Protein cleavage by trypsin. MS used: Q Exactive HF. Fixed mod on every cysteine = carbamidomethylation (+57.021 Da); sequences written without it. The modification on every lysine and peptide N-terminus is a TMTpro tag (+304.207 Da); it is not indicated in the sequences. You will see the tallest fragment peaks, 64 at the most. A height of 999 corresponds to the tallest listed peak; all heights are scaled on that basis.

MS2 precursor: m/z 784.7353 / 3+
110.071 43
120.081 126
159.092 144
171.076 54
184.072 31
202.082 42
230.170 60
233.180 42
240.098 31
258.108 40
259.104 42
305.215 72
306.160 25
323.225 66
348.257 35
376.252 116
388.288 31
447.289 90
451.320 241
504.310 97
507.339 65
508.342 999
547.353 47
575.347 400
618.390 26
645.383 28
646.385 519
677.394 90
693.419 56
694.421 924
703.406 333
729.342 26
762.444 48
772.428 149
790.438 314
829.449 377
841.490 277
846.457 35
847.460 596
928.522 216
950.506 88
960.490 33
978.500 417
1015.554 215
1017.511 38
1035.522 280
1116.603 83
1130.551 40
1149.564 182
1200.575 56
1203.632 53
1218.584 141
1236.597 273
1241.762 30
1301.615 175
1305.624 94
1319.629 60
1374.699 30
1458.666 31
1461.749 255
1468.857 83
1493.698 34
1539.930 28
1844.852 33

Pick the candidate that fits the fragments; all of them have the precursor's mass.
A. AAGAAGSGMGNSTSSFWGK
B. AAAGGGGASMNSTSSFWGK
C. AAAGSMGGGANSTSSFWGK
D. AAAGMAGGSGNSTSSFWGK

Option A: AAGAAGSGMGNSTSSFWGK. Matched b and y fragment ions: 22 for A, 15 for B, 15 for C and 18 for D.

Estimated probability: 99%
Interpreted peaks:
- 451.32: y(1) +K
- 508.34: y(2) +G
- 694.42: y(3) +W
- 841.49: y(4) +F
- 928.52: y(5) +S
- 1015.55: y(6) +S
- 1116.60: y(7) +T
- 1203.63: y(8) +S
- 1374.70: y(10) +GN
- 376.25: b(1) +A
- 447.29: b(2) +A
- 504.31: b(3) +G
- 575.35: b(4) +A
- 646.39: b(5) +A
- 703.41: b(6) +G
- 790.44: b(7) +S
- 847.46: b(8) +G
- 978.50: b(9) +M
- 1035.52: b(10) +G
- 1149.56: b(11) +N
- 1236.60: b(12) +S
- 1844.85: b(17)
- 677.39: y(3)-NH3
- 772.43: b(7)-H2O
- 829.45: b(8)-H2O
- 960.49: b(9)-H2O
- 1017.51: b(10)-H2O
- 1218.58: b(12)-H2O
- 1319.63: b(13)-H2O
- 1493.70: b(15)-H2O
- 348.26: a(1)
- 547.35: a(4)
- 618.39: a(5)
- 762.44: a(7)
- 950.51: a(9)
- 184.07: int. NS-H2O
- 202.08: int. NS
- 259.10: int. GNS
- 120.08: imm. F
- 159.09: imm. W
- 305.22: intact tag